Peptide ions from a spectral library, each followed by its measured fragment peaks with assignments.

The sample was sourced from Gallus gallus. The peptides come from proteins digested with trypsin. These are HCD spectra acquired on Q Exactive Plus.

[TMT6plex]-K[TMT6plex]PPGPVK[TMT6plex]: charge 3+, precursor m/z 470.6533
102.055 <7> / 110.071 <60> / 136.075 <28> / 155.081 <5> / 158.092 <5> / 173.149 <5> / 175.119 <20> / 175.156 <9>
188.159 <8> / 230.170 <100> (tag ion) / 247.196 <8> / 248.181 <14> / 276.178 <6> / 279.718 <6> / 280.220 <69> / 286.701 <9> (y3++)
288.202 <5> / 294.217 <40> (b1++) / 313.243 <5> / 320.749 <6> / 321.691 <6> / 342.744 <10> (b2++) / 356.221 <11> / 356.527 <9>
356.857 <5> / 363.737 <22> (y5++) / 376.275 <42> (y1+) / 390.199 <6> / 400.274 <5> / 404.747 <8> / 405.783 <6> / 412.265 <65> (y6++)
414.288 <6> / 419.782 <16> (b4++) / 429.298 <9> / 430.304 <20> / 432.314 <13> / 439.263 <11> / 448.933 <5> / 466.260 <6>
473.329 <9> / 474.242 <5> / 475.344 <5> (y2+) / 503.842 <7> / 505.315 <7> / 517.841 <9> (b6++) / 526.780 <5> / 526.848 <5>
534.284 <5> / 559.436 <12> (a1+) / 572.399 <18> (y3+) / 587.428 <32> (b1+) / 590.893 <13> / 621.352 <5> / 626.413 <34> / 626.913 <61>
627.320 <9> / 629.417 <33> (y4+) / 660.299 <5> / 665.396 <5> / 666.396 <14> / 726.468 <31> (y5+) / 823.523 <64> (y6+) / 1095.687 <7>
ID confidence: 99%

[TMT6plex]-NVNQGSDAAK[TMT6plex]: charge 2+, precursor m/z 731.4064
193.512 <17> / 218.386 <24> / 221.823 <17> / 230.170 <82> (tag ion) / 316.218 <20> (a1+) / 344.176 <13> / 344.211 <78> (b1+) / 376.276 <39> (y1+)
415.290 <36> (a2+) / 443.283 <30> (b2+) / 518.347 <100> (y3+) / 557.323 <39> (b3+) / 677.365 <28> / 685.387 <18> (b4+) / 722.395 <30> (parent-H2O++) / 722.898 <78> (parent-NH3++)
742.409 <19> (b5+) / 777.430 <41> (y6+) / 888.471 <20> (y7-NH3+) / 905.473 <20> (y7+) / 944.467 <61> (b7+) / 1015.510 <25> (b8+) / 1019.526 <55> (y8+) / 1197.591 <20>
1287.627 <22> / 1303.674 <57> / 1304.692 <77> / 1305.664 <59> / 1306.685 <38>
ID confidence: 99%

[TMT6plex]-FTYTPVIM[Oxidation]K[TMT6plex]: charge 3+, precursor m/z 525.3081
102.055 <5> / 107.049 <7> / 110.071 <8> / 120.081 <24> (imm F) / 136.076 <48> (imm Y) / 169.133 <38> (int PV-CO) / 175.120 <6> / 175.156 <7>
180.102 <7> / 188.159 <8> / 197.128 <17> (int PV) / 230.170 <79> (tag ion) / 246.099 <6> / 248.180 <13> / 307.129 <6> / 315.259 <5>
318.702 <15> (y3++) / 343.255 <10> / 348.700 <5> / 349.242 <7> (a1+) / 362.696 <11> / 376.275 <100> (y1+) / 377.236 <19> (b1+) / 432.289 <8>
433.296 <8> / 447.316 <6> / 457.295 <12> / 459.312 <72> (y2-CH4SO+) / 463.305 <17> / 473.331 <16> / 478.286 <42> (b2+) / 484.803 <6>
485.304 <70> / 487.306 <6> / 489.358 <9> / 492.268 <7> / 523.309 <41> (y2+) / 542.332 <8> / 560.394 <8> / 560.849 <5>
570.379 <8> / 572.396 <64> (y3-CH4SO+) / 576.391 <19> / 597.318 <6> / 613.353 <13> (a3+) / 623.332 <5> (b3-H2O+) / 636.392 <27> (y3+) / 641.347 <51> (b3+)
671.470 <13> / 675.460 <6> / 684.422 <6> / 698.370 <25> / 699.364 <6> / 708.903 <11> / 709.397 <17> / 714.401 <12> (a4+)
724.383 <46> (b4-H2O+) / 742.396 <78> (b4+) / 768.512 <5> (y5-CH4SO+) / 801.461 <6> / 812.470 <7> / 832.502 <6> / 910.521 <9> (a6+) / 938.518 <16> (b6+)
ID confidence: 99%

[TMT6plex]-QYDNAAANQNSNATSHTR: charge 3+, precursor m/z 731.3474
117.987 <16> / 166.582 <18> / 175.119 <36> (y1+) / 218.303 <18> / 220.740 <19> / 230.171 <26> (tag ion) / 240.494 <18> / 243.108 <24> (int NQ)
316.495 <19> / 358.230 <24> (b1+) / 375.684 <30> / 401.079 <17> / 411.202 <64> / 446.720 <25> / 521.292 <22> (b2+) / 589.246 <22>
596.805 <20> / 601.308 <25> (y5+) / 636.324 <38> (b3+) / 672.337 <26> (y6+) / 727.548 <19> / 750.358 <100> (b4+) / 770.157 <17> / 821.403 <99> (b5+)
873.409 <67> (y8+) / 874.427 <19> (b6-H2O+) / 892.438 <82> (b6+) / 963.473 <50> (b7+) / 987.455 <38> (y9+) / 1077.511 <37> (b8+) / 1229.558 <29> (y11+) / 1300.585 <19> (y12+)
ID confidence: 99%

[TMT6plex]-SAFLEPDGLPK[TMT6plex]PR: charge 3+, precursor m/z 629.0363
102.055 <9> (imm E) / 110.071 <3> / 120.081 <9> (imm F) / 143.117 <5> / 175.119 <6> (y1+) / 175.156 <3> / 188.160 <3> / 201.086 <4>
213.087 <6> (int PD) / 230.170 <39> (tag ion) / 243.133 <4> (int LE) / 248.179 <4> / 255.144 <5> (y2-NH3+) / 270.108 <9> (int PDG) / 272.171 <8> (y2+) / 306.143 <3>
315.259 <4> / 317.202 <7> (b1+) / 343.254 <7> / 355.195 <5> / 360.244 <4> (a2+) / 363.743 <21> (y4++) / 376.276 <7> / 386.259 <12>
388.238 <12> (b2+) / 420.287 <3> (y5++) / 448.295 <4> / 448.732 <3> / 448.796 <100> (y6++) / 455.317 <10> (int PK[TMT6plex]) / 507.312 <7> (a3+) / 535.307 <34> (b3+)
554.837 <43> (y8++) / 570.374 <3> / 572.396 <5> / 596.865 <13> / 597.359 <13> / 619.361 <3> (y9++) / 620.392 <4> (a4+) / 623.023 <3>
648.390 <31> (b4+) / 709.448 <11> (y4-NH3+) / 716.450 <4> / 726.480 <19> (y4+) / 739.455 <8> / 749.435 <7> (y11++) / 777.433 <49> (b5+) / 828.464 <5>
855.968 <3> / 856.982 <4> / 863.987 <11> / 864.487 <23> / 896.585 <12> (y6+) / 916.505 <5> / 951.550 <4> / 952.544 <5>
989.513 <23> (b7+) / 1046.533 <8> (b8+) / 1099.618 <4> / 1102.624 <3> / 1108.665 <24> (y8+) / 1159.604 <3> / 1237.695 <5> / 1572.854 <3>
ID confidence: 99%

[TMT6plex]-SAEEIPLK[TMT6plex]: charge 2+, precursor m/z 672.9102
100.097 <2> / 110.071 <5> / 120.081 <2> / 175.119 <5> / 175.156 <5> / 188.160 <6> / 201.087 <1> (int AE) / 230.170 <55> (tag ion)
241.152 <2> / 248.180 <3> / 289.207 <5> (a1+) / 315.259 <2> / 317.202 <15> (b1+) / 343.253 <2> / 360.245 <5> (a2+) / 375.270 <2>
376.275 <34> (y1+) / 384.244 <5> / 388.239 <11> (b2+) / 428.286 <2> / 429.288 <4> / 430.288 <5> / 489.287 <6> (a3+) / 489.358 <7> (y2+)
495.215 <2> / 517.281 <18> (b3+) / 529.317 <2> / 531.310 <2> / 542.373 <2> / 559.307 <4> / 585.407 <4> / 586.412 <100> (y3+)
589.347 <2> / 618.327 <12> (a4+) / 618.802 <2> / 619.313 <2> / 640.380 <16> / 640.865 <12> / 645.324 <4> / 646.323 <77> (b4+)
663.904 <12> (parent-H2O++) / 691.334 <2> / 699.494 <15> (y4+) / 731.412 <14> (a5+) / 746.478 <3> / 758.406 <3> / 759.407 <52> (b5+) / 763.374 <2>
774.469 <2> / 775.467 <2> / 810.526 <2> (y5-H2O+) / 828.539 <8> (y5+) / 856.460 <5> (b6+) / 937.503 <2> / 957.576 <5> (y6+) / 969.536 <7> (b7+)
1028.606 <7> / 1115.642 <7> / 1121.622 <2> / 1122.628 <3> / 1123.604 <2> / 1171.679 <2> / 1186.682 <12> / 1187.691 <29>
ID confidence: 99%